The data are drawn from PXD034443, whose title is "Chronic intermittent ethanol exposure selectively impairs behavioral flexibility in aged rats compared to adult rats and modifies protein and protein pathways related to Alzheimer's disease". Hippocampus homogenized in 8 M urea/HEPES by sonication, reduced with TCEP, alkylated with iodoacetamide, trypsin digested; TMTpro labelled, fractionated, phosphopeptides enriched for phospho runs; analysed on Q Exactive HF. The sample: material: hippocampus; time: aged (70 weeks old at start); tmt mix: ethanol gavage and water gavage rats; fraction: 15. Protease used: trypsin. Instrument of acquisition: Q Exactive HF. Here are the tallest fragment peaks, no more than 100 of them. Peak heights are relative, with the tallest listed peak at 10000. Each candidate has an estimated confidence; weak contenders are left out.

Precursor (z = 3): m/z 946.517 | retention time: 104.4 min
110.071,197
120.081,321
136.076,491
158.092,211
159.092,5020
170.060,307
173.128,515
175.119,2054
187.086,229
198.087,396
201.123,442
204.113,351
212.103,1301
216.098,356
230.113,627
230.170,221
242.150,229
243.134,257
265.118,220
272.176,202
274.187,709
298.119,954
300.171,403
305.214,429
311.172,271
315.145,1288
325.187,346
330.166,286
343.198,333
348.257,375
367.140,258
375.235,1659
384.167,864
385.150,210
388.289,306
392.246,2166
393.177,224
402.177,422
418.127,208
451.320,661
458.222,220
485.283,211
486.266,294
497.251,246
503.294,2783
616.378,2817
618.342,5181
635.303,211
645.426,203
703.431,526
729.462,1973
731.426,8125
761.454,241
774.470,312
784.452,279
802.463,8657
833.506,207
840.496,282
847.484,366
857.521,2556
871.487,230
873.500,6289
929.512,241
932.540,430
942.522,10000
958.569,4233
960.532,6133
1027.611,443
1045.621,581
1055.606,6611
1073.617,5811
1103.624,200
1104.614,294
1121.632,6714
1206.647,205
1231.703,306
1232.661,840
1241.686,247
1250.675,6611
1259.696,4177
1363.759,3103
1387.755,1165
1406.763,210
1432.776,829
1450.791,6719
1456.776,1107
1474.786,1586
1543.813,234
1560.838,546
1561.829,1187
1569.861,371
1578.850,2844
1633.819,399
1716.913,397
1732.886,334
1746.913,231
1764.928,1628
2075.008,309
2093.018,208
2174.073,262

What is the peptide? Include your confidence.
(+304.21)-SPEIAASLWQSLEYTQILQTVR 0.99

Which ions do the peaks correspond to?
{"immonium Y": 136.076, "y1-NH3": 158.092, "immonium W": 159.092, "int(SL-CO)": 173.128, "y1": 175.119, "int(QS-H2O)": 198.087, "int(SL)": 201.123, "int(TQ-H2O)": 212.103, "int(QS)": 216.098, "int(TQ)": 230.113, "int(QI)": 242.150, "int(EI)": 243.134, "int(YT)": 265.118, "int(LW-CO)": 272.176, "y2": 274.187, "int(LW)": 300.171, "intact tag": 305.214, "int(WQ)": 315.145, "int(TQI-H2O)": 325.187, "int(SLE)": 330.166, "int(TQI)": 343.198, "y3": 375.235, "int(WQS-H2O)": 384.167, "b1": 392.246, "int(YTQ)": 393.177, "int(WQS)": 402.177, "int(QSLE)": 458.222, "y4-H2O": 485.283, "y4-NH3": 486.266, "y4": 503.294, "y5": 616.378, "b3": 618.342, "a4": 703.431, "y6": 729.462, "b4": 731.426, "a5": 774.470, "b5-H2O": 784.452, "b5": 802.463, "y7-NH3": 840.496, "y7": 857.521, "b6": 873.500, "a7": 932.540, "b7-H2O": 942.522, "y8": 958.569, "b7": 960.532, "a8": 1045.621, "b8-H2O": 1055.606, "b8": 1073.617, "y9-H2O": 1103.624, "y9-NH3": 1104.614, "y9": 1121.632, "a9": 1231.703, "y10-H2O": 1232.661, "b9-H2O": 1241.686, "y10": 1250.675, "b9": 1259.696, "y11": 1363.759, "b10": 1387.755, "y12-H2O": 1432.776, "y12": 1450.791, "b11-H2O": 1456.776, "b11": 1474.786, "y13-H2O": 1560.838, "y13-NH3": 1561.829, "b12-H2O": 1569.861, "y13": 1578.850, "b13": 1716.913, "y14-H2O": 1746.913, "y14": 1764.928}

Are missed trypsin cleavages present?
No.

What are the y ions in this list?
y1, y2, y3, y4, y5, y6, y7, y8, y9, y10, y11, y12, y13 and y14.

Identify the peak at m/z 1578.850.
The ion y13 gives the peak at m/z 1578.850; it corresponds to the last 13 residues (QSLEYTQILQTVR), charge 1+.

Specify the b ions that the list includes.
b1, b3, b4, b5, b6, b7, b8, b9, b10, b11 and b13.